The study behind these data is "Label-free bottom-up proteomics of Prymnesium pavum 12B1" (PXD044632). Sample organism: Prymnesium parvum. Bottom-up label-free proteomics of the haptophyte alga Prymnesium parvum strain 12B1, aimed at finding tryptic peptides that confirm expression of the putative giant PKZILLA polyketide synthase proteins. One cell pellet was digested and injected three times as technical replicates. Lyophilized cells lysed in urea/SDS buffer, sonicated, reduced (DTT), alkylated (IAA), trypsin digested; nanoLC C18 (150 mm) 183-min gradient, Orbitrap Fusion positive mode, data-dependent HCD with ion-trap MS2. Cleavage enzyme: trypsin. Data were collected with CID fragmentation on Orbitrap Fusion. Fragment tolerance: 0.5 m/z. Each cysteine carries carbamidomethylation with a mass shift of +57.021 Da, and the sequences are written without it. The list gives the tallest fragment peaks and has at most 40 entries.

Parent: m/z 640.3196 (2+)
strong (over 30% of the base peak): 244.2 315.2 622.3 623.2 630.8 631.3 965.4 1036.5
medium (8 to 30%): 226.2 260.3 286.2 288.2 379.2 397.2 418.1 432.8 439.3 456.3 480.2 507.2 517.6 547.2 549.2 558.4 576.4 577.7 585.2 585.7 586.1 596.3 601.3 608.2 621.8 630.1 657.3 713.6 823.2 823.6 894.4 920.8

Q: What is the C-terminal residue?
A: Lysine, symbol K.

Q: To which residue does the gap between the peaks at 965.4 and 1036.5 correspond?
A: The interval measures 71.1 and matches alanine (A), residue mass 71.0.

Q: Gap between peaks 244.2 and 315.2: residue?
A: Between the peaks lies a gap of 71.0, matching alanine (A), for which the residue mass is 71.0.

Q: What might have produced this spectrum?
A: (pyro)-QAQQQQQAAAPK (very high, 99%)

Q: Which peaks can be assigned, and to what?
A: 244.2 [y2], 315.2 [y3], 713.6 [y7], 439.3 [b4], 823.6 [b7], 894.4 [b8], 965.4 [b9], 1036.5 [b10], 226.2 [y2-H2O], 549.2 [b5-H2O], 585.2 [y6 or y11^2], 631.3 [parent-H2O^2]

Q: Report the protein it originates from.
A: Thioredoxin domain-containing protein (AB1Y20_003364, A0AB34JDV6), residues 537 to 548.

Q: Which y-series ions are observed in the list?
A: y2, y3 and y7.